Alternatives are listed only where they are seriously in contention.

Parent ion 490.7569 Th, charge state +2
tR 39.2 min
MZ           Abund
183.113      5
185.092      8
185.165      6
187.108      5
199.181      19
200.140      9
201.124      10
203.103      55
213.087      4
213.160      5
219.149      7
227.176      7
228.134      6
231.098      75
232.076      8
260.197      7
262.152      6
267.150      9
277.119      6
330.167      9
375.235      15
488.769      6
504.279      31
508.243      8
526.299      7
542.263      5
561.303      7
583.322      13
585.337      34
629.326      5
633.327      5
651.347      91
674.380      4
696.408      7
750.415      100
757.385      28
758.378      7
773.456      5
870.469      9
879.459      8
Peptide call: TEVFEISR
Match confidence: confident
Source protein: Platelet-derived growth factor subunit B (PDGFB, P01127)
Species: Homo sapiens
Precursor neutral mass: 979.499 Da
Residues the ladder does not order: S7-R8
Assigned peaks:
262.152 → y2
375.235 → y3
504.279 → y4
651.347 → y5
750.415 → y6
879.459 → y7
231.098 → b2
330.167 → b3
213.087 → b2-H2O
203.103 → a2
183.113 → int. IS-H2O
201.124 → int. IS
277.119 → int. FE

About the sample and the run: The sample originates from Homo sapiens. Conditions of this sample: health: colorectal cancer. Enzymatic digestion was performed using trypsin. The instrument in this experiment was Q Exactive; ions were fragmented by HCD.